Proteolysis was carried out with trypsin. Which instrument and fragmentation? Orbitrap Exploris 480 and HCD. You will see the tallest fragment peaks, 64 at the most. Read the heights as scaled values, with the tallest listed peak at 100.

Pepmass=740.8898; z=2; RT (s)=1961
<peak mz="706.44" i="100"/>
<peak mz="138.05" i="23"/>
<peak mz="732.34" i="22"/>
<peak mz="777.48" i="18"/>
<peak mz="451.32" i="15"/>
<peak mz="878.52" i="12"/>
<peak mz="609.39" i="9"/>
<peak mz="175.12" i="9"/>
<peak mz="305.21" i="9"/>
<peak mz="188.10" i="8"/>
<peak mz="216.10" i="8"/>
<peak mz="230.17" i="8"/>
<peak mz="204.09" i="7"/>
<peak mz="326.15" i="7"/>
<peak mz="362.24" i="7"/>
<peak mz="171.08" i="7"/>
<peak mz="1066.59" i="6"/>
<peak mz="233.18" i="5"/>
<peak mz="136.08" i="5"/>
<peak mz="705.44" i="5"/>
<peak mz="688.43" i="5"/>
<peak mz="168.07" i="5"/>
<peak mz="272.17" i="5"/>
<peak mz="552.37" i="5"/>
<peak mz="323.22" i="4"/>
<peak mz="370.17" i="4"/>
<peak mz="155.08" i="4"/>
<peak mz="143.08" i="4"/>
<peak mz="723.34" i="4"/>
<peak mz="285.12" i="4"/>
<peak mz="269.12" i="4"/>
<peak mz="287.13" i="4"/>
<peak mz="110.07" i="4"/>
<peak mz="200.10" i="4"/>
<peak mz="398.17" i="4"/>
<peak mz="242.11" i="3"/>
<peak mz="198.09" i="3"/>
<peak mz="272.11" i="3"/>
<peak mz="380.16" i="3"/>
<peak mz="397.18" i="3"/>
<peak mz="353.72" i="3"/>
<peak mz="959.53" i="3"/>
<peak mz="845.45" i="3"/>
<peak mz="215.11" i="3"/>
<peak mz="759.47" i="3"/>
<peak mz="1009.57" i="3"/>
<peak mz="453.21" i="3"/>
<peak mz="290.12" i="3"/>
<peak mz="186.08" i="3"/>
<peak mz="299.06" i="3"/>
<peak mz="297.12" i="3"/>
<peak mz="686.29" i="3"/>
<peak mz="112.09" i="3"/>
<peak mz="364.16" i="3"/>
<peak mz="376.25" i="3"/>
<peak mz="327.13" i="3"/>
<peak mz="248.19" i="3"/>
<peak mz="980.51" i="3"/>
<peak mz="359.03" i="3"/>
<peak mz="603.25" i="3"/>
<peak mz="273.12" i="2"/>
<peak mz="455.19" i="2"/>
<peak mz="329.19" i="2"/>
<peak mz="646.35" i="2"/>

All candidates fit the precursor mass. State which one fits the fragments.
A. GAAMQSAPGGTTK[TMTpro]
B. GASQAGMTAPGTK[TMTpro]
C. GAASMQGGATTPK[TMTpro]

Answer: B, GASQAGMTAPGTK[TMTpro].

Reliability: near certain
Peak annotations: 155.08 PG internal, 188.10 a(3), 198.09 b(3)-H2O, 200.10 QA internal, 216.10 b(3), 269.12 ASQ-H2O internal, 272.11 GMT-H2O internal, 287.13 ASQ internal, 290.12 GMT internal, 305.21 whole tag, 326.15 b(4)-H2O, 327.13 b(4)-NH3, 397.18 b(5)-H2O, 398.17 b(5)-NH3, 451.32 y(1), 455.19 b(6)-NH3, 552.37 y(2), 603.25 b(7), 609.39 y(3), 686.29 b(8)-H2O, 688.43 y(4)-H2O, 706.44 y(4), 759.47 y(5)-H2O, 777.48 y(5), 878.52 y(6), 1009.57 y(7), 1066.59 y(8)